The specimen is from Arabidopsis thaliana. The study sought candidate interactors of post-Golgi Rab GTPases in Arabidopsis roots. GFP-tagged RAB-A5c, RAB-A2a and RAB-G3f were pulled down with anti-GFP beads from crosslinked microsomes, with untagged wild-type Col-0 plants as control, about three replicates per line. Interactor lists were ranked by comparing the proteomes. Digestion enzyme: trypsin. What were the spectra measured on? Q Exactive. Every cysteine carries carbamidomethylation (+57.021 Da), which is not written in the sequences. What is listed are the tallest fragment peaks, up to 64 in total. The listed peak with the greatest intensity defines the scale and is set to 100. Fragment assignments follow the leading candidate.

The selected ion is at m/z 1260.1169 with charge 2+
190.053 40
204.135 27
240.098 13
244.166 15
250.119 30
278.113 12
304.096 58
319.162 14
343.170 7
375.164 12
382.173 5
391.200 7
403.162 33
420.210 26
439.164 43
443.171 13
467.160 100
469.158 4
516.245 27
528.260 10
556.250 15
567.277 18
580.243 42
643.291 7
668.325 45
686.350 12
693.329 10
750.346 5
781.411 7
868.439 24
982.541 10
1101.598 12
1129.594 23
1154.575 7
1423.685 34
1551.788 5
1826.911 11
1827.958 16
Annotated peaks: 190.05: b1, 204.14: y2, 240.10: b2-CH4SO, 250.12: NY-CO internal, 278.11: NY internal, 304.10: b2, 319.16: y3, 391.20: NYL internal, 403.16: b3-CH4SO, 420.21: y4, 439.16: a3, 443.17: PACN internal, 467.16: b3, 516.25: b4-CH4SO, 567.28: y5, 580.24: b4, 643.29: PACNIS internal, 668.33: y6, 686.35: b6-CH4SO, 693.33: b5, 750.35: b6, 781.41: y7, 868.44: y8, 1423.69: y13, 1551.79: y14, 1826.91: y17
Putative IDs:
- [+42.0106]-M[+15.9949]NYLLGAFKPACNISITFTDGK, confident
Calculated monoisotopic mass: 2518.2236 Da
Mass error: -1.7 ppm
Bonds covered: 15 of 21
From protein: Vacuolar protein sorting-associated protein 26A (VPS26A, Q9FJD0)
Residues: 1-22
Taxon: Arabidopsis thaliana
Measured neutral mass: 2518.219 Da
Order taken from the database: A7-F8, P10-I14, G21-K22